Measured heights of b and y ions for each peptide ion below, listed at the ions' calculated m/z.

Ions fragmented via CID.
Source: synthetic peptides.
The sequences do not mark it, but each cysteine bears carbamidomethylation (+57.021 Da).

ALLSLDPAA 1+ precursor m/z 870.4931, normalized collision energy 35
258.145,5 [y3] 298.213,6 [b3]
373.172,10 [y4] 385.245,7 [b4]
486.256,3 [y5] 498.329,9 [b5]
573.288,7 [y6] 613.356,100 [b6]
686.372,12 [y7] 710.408,3 [b7]
781.445,34 [b8]

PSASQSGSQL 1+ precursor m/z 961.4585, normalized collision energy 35
343.161,11 [b4] 347.193,5 [y3]
471.220,57 [b5] 491.246,7 [y5]
558.252,34 [b6] 615.273,21 [b7]
619.305,36 [y6] 702.305,19 [b8]
706.337,44 [y7] 777.374,52 [y8]
830.364,100 [b9] 864.406,28 [y9]

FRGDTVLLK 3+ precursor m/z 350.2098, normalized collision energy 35
130.602,2 [y2++] 147.113,4 [y1]
187.144,10 [y3++] 236.678,6 [y4++]
238.616,3 [b4++] 260.197,14 [y2]
287.202,2 [y5++] 289.140,7 [b5++]
304.177,2 [b2] 338.674,39 [b6++]
344.716,6 [y6++] 373.281,100 [y3]
395.216,5 [b7++] 451.758,2 [b8++]
472.349,8 [y4] 476.225,5 [b4]
573.397,1 [y5] 577.273,15 [b5]
676.341,6 [b6]

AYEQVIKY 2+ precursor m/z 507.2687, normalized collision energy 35
182.081,70 [y1] 235.108,32 [b2]
310.176,16 [y2] 364.150,14 [b3]
390.219,2 [y6++] 416.732,100 [b7++]
423.260,2 [y3] 471.750,9 [y7++]
492.209,5 [b4] 650.387,36 [y5]
704.361,28 [b6] 779.430,67 [y6]
832.456,98 [b7]

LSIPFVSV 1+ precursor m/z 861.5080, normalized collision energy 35
304.187,1 [y3] 548.308,100 [y5]
558.329,3 [b5] 657.397,16 [b6]
661.392,9 [y6] 744.429,15 [b7]

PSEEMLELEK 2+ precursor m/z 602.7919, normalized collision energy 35
185.092,10 [b2] 276.155,8 [y2]
314.135,11 [b3] 389.239,25 [y3]
443.177,26 [b4] 518.282,37 [y4]
554.266,3 [y9++] 574.218,16 [b5]
631.366,45 [y5] 687.302,17 [b6]
762.407,63 [y6] 816.344,20 [b7]
891.449,61 [y7] 929.428,12 [b8]
1020.492,100 [y8] 1058.471,16 [b9]
1107.524,93 [y9]

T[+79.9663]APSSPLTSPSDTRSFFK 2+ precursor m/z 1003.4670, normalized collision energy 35
294.181,1 [y2] 437.143,3 [b4]
441.250,6 [y3] 524.175,2 [b5]
528.282,4 [y4] 542.775,2 [y9++]
621.228,3 [b6] 636.815,6 [y11++]
684.383,7 [y5] 734.312,2 [b7]
739.830,4 [b14++] 741.883,13 [y13++]
783.346,2 [b15++] 785.430,58 [y6]
828.915,6 [y15++] 835.360,18 [b8]
856.880,7 [b16++] 877.441,100 [y16++]
900.457,15 [y7] 912.960,97 [y17++]
922.392,5 [b9] 987.489,3 [y8]
1084.542,18 [y9] 1106.477,1 [b11]
1171.574,9 [y10] 1221.504,6 [b12]
1272.622,6 [y11] 1385.706,2 [y12]
1482.759,6 [y13] 1569.791,11 [y14]
1656.823,5 [y15]

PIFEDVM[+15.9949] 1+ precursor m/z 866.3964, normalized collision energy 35
265.122,3 [y2] 358.213,8 [b3]
380.149,2 [y3] 487.255,31 [b4]
509.191,7 [y4] 602.282,79 [b5]
656.260,27 [y5] 701.350,100 [b6]
769.344,2 [y6]

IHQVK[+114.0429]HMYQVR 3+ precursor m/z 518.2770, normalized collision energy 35
175.119,7 [y1] 251.150,83 [b2]
274.187,3 [y2] 360.711,7 [b5++]
379.209,17 [b3] 402.246,14 [y3]
417.208,24 [y6++] 429.241,24 [b6++]
478.277,14 [b4] 494.761,21 [b7++]
538.277,21 [y7++] 565.309,52 [y4]
576.293,3 [b8++] 587.811,31 [y8++]
640.322,3 [b9++] 651.840,100 [y9++]
696.350,45 [y5] 720.415,52 [b5]
833.409,17 [y6]